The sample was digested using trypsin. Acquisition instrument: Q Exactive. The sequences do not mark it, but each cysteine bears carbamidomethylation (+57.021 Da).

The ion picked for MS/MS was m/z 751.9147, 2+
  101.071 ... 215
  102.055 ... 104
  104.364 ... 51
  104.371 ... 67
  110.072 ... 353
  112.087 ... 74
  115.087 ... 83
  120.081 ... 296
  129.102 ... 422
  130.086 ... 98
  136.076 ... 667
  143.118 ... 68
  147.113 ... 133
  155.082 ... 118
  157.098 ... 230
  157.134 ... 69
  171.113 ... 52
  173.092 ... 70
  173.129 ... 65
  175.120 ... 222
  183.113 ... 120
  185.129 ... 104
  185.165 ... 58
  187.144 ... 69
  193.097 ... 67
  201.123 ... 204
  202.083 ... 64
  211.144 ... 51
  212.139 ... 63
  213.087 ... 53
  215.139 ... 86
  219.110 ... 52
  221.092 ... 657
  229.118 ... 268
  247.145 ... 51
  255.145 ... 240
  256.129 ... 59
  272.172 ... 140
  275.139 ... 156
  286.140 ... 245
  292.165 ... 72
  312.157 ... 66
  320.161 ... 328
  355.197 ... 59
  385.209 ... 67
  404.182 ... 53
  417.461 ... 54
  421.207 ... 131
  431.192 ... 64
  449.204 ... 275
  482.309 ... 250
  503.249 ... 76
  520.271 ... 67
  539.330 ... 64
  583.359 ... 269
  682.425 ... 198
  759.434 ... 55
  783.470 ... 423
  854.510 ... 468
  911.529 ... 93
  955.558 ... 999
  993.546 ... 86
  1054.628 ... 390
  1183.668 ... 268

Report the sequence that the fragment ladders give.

For the precursor at m/z 751.9147 in charge state 2+, the neutral mass is 1501.815 Da.

y ladder from the C-terminus, baseline water + proton = 19.018:
y1 175.120: +156.102 = R
y2 272.172: +97.052 = P
y4 482.309: +210.137 = a gap consistent with L/I + P
y5 583.359: +101.050 = T
y6 682.425: +99.066 = V
y7 783.470: +101.045 = T
y8 854.510: +71.040 = A
y9 955.558: +101.048 = T
y10 1054.628: +99.070 = V
y11 1183.668: +129.040 = E
MH+ minus the last y ion: 319.15 = a gap consistent with R + Y

b series | from N-terminus | start H+ (1.007):
b2 221.092: +220.085 = a gap consistent with G + Y
b3 320.161: +99.069 = V
b4 449.204: +129.043 = E

Together the steps give [gap 220.085]VEVTATVT[gap 210.137]PR, with each open stretch written as its mass.

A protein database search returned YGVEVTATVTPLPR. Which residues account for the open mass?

220.085 Da is YG, whose residues add up to 220.085.
210.137 Da is PL, whose residues add up to 210.137.
Its calculated mass is 1501.814 Da, and the precursor gives 1501.815.

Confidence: 99%
Fragment annotation: y1 175.120 | y2 272.172 | y4 482.309 | y5 583.359 | y6 682.425 | y7 783.470 | y8 854.510 | y9 955.558 | y10 1054.628 | y11 1183.668 | b2 221.092 | b3 320.161 | b4 449.204 | y2-NH3 255.145 | b4-H2O 431.192 | a2 193.097 | a3 292.165 | a4 421.207 | int GV-CO 129.102 | int TA-H2O 155.082 | int GV 157.098 | int TA 173.092 | int VT-CO 173.129 | int VT-H2O 183.113 | int VT 201.123 | int PL 211.144 | int VE 229.118 | int GVE 286.140 | int GVEV 385.209 | imm(E) 102.055 | imm(R-NH3) 112.087 | imm(Y) 136.076